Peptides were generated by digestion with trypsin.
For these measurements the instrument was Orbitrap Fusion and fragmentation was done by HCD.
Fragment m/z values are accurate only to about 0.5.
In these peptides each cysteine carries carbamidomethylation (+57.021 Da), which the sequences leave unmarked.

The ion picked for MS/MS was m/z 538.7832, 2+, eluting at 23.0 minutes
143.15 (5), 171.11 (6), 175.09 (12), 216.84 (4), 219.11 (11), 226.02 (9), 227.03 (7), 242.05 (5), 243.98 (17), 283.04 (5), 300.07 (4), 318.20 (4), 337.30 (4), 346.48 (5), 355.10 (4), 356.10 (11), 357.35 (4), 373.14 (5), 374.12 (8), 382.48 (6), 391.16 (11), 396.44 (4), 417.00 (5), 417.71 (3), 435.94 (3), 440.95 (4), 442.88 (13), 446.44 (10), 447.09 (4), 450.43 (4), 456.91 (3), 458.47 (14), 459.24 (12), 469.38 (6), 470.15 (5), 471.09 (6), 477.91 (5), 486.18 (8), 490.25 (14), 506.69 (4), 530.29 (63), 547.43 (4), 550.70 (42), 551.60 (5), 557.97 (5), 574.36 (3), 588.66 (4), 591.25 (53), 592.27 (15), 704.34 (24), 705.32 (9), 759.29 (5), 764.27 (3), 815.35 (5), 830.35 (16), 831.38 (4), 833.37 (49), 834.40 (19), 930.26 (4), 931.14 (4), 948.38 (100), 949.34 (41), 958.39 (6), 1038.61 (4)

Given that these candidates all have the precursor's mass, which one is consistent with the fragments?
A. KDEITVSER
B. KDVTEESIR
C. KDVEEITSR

Choose A, KDEITVSER. A count of matched b and y ions gives 11 for A, 5 for B and 7 for C.

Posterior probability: 99%
Explained peaks: y8 (948.38) | y5 (591.25) | y7 (833.37) | y8 13C (949.34) | y6 (704.34) | y7 13C (834.40) | b2 (243.98) | y5 13C (592.27) | y4 (490.25) | y1 (175.09) | y3 (391.16) | b3-NH3 (356.10) | b2-H2O (226.02) | y6 13C (705.32) | y3-NH3 (374.12) | b4 (486.18) | y7-H2O (815.35) | b3-H2O (355.10)